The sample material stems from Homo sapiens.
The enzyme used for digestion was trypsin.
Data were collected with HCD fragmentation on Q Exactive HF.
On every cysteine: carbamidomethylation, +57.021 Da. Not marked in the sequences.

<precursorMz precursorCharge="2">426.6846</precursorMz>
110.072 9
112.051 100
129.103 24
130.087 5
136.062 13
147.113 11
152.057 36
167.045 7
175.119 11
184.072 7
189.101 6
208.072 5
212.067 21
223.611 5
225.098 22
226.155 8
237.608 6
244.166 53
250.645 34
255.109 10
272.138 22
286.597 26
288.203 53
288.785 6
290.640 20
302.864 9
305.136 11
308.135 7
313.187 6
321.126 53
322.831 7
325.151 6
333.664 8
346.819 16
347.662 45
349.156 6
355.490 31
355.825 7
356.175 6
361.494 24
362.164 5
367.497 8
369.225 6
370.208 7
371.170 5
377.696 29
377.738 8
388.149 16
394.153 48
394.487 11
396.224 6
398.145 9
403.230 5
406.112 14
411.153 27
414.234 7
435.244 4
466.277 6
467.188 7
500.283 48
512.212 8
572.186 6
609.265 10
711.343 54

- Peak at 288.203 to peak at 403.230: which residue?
  The observed gap, 115.027, agrees with the residue mass of aspartate (D), 115.027.

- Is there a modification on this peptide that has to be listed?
  Yes, it has phosphorylation on S2.

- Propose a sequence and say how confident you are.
  AS[Phospho]NPDLR (confidence 0.99)

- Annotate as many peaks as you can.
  [(175.12, "y1"), (250.65, "y4 2+"), (255.11, "b3-H3PO4"), (288.20, "y2"), (377.70, "precursor-H3PO4 2+"), (403.23, "y3"), (467.19, "b5-H3PO4"), (500.28, "y4")]

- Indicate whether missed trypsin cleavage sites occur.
  No.

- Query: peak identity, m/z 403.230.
  The peak at m/z 403.230 is assigned to y3, which represents the last 3 residues (DLR), charge 1+.